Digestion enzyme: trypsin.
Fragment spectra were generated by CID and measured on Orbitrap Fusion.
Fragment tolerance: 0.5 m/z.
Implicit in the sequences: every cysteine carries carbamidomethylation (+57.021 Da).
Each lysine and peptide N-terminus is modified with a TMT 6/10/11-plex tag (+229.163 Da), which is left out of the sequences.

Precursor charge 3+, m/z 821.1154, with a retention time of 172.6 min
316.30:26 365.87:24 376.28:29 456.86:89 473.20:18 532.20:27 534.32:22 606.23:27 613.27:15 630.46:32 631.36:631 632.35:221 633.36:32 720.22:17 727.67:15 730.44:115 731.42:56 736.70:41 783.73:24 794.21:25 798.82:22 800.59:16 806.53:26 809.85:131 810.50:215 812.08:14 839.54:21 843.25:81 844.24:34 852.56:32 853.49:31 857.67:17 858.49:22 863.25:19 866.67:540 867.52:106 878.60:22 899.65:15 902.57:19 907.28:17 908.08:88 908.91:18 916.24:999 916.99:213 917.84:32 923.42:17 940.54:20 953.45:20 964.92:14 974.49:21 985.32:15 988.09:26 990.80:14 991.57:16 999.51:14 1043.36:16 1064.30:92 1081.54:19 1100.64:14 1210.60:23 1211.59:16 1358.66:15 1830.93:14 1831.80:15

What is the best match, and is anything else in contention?
NMGPPGGLQEFNFIVPTGK
Assignment confidence: 99%

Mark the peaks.
916.24 b15²⁺, 631.36 y4, 866.67 b14²⁺, 632.35 y4 13C, 916.99 y15²⁺, 809.85 b13²⁺, 730.44 y5, 908.08 y15-H2O²⁺, 731.42 y5 13C, 376.28 y1, 606.23 b10²⁺, 532.20 b3, 365.87 y5²⁺, 1210.60 b10, 534.32 y3, 953.45 b8, 1081.54 b9, 1211.59 b10 13C, 1831.80 b15 13C, 1830.93 b15